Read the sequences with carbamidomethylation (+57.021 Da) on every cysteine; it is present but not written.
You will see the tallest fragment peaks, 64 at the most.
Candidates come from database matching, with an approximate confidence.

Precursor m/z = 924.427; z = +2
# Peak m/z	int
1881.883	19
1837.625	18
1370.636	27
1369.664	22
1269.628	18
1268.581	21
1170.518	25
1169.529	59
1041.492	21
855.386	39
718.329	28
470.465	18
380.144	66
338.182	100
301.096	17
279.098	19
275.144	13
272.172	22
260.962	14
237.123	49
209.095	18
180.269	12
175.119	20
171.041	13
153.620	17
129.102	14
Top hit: TYDVTVGAWHGAHDYR (prob. 0.99)
Modifications: none; Explained intensity: 60%; Precursor neutral mass: 1846.839 Da
Assigned peaks: 175.119: y1 | 237.123: a2 | 279.098: internal YD | 338.182: y2 | 380.144: b3 | 718.329: y6 | 855.386: y7 | 1169.529: y10 | 1268.581: y11 | 1369.664: y12

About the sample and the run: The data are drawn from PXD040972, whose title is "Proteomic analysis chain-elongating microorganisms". Experimental condition: organism: Clostridium kluyveri-dominated enrichment culture; material: cell pellet; medium: mineral medium. The digesting enzyme was trypsin. For these measurements the instrument was Q Exactive and fragmentation was done by HCD.